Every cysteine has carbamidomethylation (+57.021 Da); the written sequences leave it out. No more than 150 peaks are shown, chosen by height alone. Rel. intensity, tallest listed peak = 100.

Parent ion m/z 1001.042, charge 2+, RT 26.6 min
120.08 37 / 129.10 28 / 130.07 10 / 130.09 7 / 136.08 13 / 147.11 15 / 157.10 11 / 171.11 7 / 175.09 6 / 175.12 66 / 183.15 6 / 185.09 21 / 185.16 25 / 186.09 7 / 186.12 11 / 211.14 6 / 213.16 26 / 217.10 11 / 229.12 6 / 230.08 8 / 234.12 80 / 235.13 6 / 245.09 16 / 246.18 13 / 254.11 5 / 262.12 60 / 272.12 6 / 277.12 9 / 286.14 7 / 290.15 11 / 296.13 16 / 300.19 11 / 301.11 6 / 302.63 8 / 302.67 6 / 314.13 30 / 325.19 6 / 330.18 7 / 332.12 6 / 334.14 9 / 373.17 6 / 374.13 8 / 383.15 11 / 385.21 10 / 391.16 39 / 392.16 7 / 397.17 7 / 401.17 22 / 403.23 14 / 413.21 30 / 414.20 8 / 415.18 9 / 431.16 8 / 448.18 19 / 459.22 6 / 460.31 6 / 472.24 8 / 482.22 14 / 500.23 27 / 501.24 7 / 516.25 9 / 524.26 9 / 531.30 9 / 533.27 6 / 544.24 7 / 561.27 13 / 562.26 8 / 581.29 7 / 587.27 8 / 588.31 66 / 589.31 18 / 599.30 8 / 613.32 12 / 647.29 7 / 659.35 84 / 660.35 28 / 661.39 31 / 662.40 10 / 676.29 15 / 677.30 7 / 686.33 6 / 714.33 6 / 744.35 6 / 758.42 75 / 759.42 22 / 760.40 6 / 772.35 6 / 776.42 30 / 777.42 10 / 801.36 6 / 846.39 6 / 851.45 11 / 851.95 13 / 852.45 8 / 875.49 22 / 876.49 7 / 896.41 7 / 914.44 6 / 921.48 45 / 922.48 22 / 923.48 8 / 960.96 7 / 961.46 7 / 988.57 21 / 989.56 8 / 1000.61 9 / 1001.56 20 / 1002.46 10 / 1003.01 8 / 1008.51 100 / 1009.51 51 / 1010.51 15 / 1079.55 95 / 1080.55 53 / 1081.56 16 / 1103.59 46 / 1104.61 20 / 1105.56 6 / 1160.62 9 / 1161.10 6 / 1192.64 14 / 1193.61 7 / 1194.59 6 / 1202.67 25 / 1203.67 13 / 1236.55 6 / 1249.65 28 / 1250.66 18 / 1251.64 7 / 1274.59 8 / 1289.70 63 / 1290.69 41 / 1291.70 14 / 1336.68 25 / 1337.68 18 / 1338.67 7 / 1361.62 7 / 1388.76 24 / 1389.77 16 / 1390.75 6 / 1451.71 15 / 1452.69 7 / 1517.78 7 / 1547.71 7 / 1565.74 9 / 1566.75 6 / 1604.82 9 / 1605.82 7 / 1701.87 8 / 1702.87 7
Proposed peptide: LVSPSEVSVDLVDGGSTIVK, probability 0.99
PTMs: none
Chemical formula: C87H149N21O32
Theoretical neutral mass: 2000.0678 Da
Intensity explained: 33%
Protein: Dihydrolipoyl dehydrogenase (LOC100830109, I1HLI3)
Residues: 152-171
Measured neutral mass: 2000.069 Da
Order taken from the database: L1-V2, S5-E6, G14-S16, T17-I18
Fragment matches: y1 = 147.11, y2 = 246.18, y4 = 460.31, y7 = 661.39, y8 = 776.42, y9 = 875.49, y10 = 988.57, y11 = 1103.59, y12 = 1202.67, y13 = 1289.70, y14 = 1388.76, y16 = 1604.82, y17^2+ = 851.45, b2 = 213.16, b3 = 300.19, b6 = 613.32, y1-H2O = 129.10, y1-NH3 = 130.09, y8-H2O = 758.42, a2 = 185.16, int. DGG = 230.08, int. SPS-H2O = 254.11, int. SPS = 272.12, int. PSE-H2O = 296.13, int. PSE = 314.13, int. LVDG = 385.21, int. SPSE = 401.17, int. PSEV = 413.21, int. PSEVS = 500.23, int. PSEVS isotope = 501.24, y7 isotope = 662.40, y8-H2O isotope = 759.42, y8 isotope = 777.42, y17^2+ isotope = 851.95, y17^2+ 2nd isotope = 852.45, y9 isotope = 876.49, y11 isotope = 1104.61, y12 isotope = 1203.67, y13 isotope = 1290.69, y13 2nd isotope = 1291.70, y14 isotope = 1389.77, y16 isotope = 1605.82

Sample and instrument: Sample species: Brachypodium distachyon. Sample conditions: material: leaf; health: healthy; extract: co-immunoprecipitation eluate, in-gel trypsin digest. The sample was digested using trypsin. Run on Q Exactive HF, fragmented with HCD.